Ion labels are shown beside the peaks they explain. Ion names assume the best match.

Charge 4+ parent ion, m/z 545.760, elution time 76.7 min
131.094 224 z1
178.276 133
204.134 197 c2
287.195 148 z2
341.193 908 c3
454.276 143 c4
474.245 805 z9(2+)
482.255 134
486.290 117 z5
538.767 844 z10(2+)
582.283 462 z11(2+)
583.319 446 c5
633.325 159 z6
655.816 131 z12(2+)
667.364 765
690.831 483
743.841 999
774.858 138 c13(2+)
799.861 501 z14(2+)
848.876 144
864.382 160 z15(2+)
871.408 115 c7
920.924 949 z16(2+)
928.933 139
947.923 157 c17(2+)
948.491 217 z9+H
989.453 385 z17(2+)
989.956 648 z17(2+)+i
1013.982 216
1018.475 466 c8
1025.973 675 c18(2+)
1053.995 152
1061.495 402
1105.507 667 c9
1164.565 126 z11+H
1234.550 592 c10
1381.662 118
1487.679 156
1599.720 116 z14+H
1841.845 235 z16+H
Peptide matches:
1. VSHLEQC(cam)FSELSNM(ox)AAGRK (prob. 99%)
PTMs: carbamidomethylation on C7 and oxidation on M14
Cleavages seen: 12 of 18
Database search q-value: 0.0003
Source protein: Spectrin beta chain, erythrocytic (Sptb, P15508)
Protein positions: 604-622

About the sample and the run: The biological source of the sample is Mus musculus. Experimental condition: material: hippocampal synaptosomes; treatment: DSSO cross-linking. Cleavage enzyme: trypsin. Spectra were acquired by ETD fragmentation; the instrument was LTQ Orbitrap.